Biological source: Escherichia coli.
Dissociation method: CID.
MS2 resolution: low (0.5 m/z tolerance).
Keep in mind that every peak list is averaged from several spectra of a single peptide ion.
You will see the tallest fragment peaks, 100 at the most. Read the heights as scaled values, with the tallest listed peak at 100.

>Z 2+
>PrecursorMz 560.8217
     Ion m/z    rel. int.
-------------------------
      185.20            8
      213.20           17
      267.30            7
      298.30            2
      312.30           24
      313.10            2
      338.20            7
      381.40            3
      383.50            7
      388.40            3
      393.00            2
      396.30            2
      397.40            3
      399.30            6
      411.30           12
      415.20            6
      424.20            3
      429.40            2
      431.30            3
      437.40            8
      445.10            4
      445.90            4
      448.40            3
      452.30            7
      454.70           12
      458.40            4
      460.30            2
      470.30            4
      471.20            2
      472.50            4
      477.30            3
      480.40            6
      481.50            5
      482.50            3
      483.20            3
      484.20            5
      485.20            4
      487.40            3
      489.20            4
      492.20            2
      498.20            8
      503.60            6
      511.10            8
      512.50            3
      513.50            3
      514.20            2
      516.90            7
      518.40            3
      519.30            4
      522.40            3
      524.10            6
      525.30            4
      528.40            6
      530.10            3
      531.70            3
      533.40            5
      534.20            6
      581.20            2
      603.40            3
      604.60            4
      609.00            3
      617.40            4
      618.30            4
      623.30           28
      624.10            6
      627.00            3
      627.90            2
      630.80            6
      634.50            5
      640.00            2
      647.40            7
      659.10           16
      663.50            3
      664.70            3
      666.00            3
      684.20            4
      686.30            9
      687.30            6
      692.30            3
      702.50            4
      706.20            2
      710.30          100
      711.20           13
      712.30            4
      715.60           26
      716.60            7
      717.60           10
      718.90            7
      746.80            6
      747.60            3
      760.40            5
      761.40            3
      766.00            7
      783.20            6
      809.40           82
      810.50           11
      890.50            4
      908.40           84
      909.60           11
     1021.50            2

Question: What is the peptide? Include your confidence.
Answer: {"VLVVSADVYR": 0.99}

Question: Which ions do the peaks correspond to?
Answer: 185.20 [a2]; 213.20 [b2]; 312.30 [b3 or y5^2]; 338.20 [y2]; 411.30 [b4]; 437.40 [y3]; 454.70 [y8^2]; 480.40 [b5-18]; 623.30 [y5]; 692.30 [y6-18]; 710.30 [y6]; 711.20 [y6 iso1]; 809.40 [y7]; 810.50 [y7 iso1]; 890.50 [y8-18]; 908.40 [y8]; 909.60 [y8 iso1]; 1021.50 [y9]

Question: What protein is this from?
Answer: Signal recognition particle protein (ffh, P0AGD7), residues 132 to 141.